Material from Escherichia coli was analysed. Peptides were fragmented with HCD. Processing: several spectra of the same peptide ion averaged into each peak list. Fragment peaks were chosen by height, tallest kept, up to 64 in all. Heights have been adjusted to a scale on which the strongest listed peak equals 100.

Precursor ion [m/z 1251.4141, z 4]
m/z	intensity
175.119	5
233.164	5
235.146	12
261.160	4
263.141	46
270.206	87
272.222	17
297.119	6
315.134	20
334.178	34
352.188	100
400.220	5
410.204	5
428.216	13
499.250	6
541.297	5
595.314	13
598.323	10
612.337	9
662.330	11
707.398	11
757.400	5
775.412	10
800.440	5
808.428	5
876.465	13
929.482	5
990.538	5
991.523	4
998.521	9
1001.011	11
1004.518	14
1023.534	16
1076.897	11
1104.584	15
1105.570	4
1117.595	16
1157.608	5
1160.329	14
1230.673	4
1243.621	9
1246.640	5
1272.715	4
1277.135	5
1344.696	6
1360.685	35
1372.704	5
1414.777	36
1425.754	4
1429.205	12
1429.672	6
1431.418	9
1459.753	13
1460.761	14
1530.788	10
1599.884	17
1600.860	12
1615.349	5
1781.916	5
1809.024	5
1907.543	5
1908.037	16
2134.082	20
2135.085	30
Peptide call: EANLIAVPGC[Carbamidomethyl]YPTAAQLALKPLIDADLLDLNQWPVIN[Deamidated]ATSGVSGAGRK - toss-up / EANLIAVPGC[Carbamidomethyl]YPTAAQLALKPLIDADLLDLN[Deamidated]QWPVINATSGVSGAGRK - long shot
From protein: N-acetyl-gamma-glutamyl-phosphate reductase (argC, P11446) | Protein's organism: Escherichia coli
What each peak is under the best match:
| m/z | ion |
|---|---|
| 1414.78 | y15+ |
| 315.13 | b3+ |
| 1908.04 | y37++ |
| 595.31 | b6-NH3+ |
| 428.22 | b4+ |
| 1600.86 | y16+ |
| 612.34 | b6+ |
| 1431.42 | y41+++ |
| 297.12 | b3-H2O+ |
| 1344.70 | b26-H2O++ |
| 1809.02 | y35++ |
| 410.20 | b4-H2O+ |
| 800.44 | y9-H2O+ |
| 541.30 | b5+ |
| 990.54 | y11+ |
| 400.22 | a4+ |
| 1105.57 | y12+ |